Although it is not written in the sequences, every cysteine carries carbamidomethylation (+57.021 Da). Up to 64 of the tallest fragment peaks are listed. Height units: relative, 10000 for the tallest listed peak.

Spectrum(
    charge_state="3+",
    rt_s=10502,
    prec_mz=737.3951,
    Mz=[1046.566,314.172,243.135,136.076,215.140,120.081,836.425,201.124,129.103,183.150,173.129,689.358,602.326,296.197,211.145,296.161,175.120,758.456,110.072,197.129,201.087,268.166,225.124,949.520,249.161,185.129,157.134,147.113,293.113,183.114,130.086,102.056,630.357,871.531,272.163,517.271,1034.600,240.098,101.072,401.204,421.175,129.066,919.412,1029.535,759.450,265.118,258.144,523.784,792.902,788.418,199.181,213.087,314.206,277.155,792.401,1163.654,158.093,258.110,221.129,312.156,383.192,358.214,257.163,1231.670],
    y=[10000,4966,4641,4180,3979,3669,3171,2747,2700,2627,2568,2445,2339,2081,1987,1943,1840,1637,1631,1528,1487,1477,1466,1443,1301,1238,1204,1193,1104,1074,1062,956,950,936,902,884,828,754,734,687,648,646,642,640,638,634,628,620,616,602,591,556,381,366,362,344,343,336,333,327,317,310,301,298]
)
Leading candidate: LSLAEIYEQEYIKLNQQK
Confidence: high, 99%
Molecular formula: C100H160N24O32 | Theoretical neutral mass: 2209.1630 Da | Error: +0.2 ppm | Explained intensity: 39% | Organism: Homo sapiens | Observed mass: 2209.163 Da | Residues the ladder does not order: L1-S2, A4-I6, Y7-Q9, N15-Q17
Annotated peaks: 147.113 y1, 517.271 y4, 630.357 y5, 758.456 y6, 871.531 y7, 1034.600 y8, 1163.654 y9, 792.401 y12++, 201.124 b2, 314.206 b3, 129.103 y1-H2O, 130.086 y1-NH3, 257.163 y2-H2O, 258.144 y2-NH3, 183.114 b2-H2O, 296.197 b3-H2O, 1029.535 b9-H2O, 173.129 a2, 272.163 SLA internal, 296.161 LAE-H2O internal, 314.172 LAE internal, 401.204 SLAE internal, 421.175 YEQ internal, 101.072 imm(Q), 102.056 imm(E), 136.076 imm(Y), 792.902 y12++ isotope

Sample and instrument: Species: Homo sapiens. The sample: strain: primary human umbilical vein endothelial cells (HUVEC); material: cells; extract: nuclear protein fraction; treatment: untreated control; method: Q Exactive, data-dependent label-free. The peptides result from digestion with trypsin. The fragmentation method was HCD.